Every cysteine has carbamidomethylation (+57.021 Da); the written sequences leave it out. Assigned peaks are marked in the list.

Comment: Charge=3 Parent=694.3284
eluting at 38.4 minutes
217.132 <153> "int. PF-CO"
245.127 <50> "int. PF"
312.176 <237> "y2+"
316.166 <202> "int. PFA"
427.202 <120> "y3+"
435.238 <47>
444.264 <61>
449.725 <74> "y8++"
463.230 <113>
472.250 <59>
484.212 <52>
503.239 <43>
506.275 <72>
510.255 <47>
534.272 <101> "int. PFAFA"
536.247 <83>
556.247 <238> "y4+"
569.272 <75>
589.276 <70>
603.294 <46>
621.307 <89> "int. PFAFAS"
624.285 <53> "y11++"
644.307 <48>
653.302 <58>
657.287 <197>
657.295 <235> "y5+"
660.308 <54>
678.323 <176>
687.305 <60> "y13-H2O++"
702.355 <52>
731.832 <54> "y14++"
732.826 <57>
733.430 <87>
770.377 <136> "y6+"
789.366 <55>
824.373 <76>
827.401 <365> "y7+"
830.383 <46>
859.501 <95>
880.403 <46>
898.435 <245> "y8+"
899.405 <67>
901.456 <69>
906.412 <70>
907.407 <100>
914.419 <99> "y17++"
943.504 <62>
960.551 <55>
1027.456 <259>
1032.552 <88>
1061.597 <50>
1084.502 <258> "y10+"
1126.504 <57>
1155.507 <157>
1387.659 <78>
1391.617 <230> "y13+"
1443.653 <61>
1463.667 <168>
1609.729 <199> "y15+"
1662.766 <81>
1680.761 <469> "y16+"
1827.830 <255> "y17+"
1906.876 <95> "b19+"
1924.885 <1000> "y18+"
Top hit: GVPFAFASGYGEAGLTEDHR [confident]
Modifications: none | Molecular formula: C93H133N25O30 | Error: -0.8 ppm | Intensity explained: 61% | Organism: Caulobacter vibrioides

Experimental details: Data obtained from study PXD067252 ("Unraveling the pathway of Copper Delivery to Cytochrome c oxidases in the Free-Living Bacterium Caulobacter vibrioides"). Sample from Caulobacter vibrioides NA1000. Experimental condition: strain: NA1000; material: whole cells. Protease for the digest: trypsin. Note that the instrument was timsTOF Pro.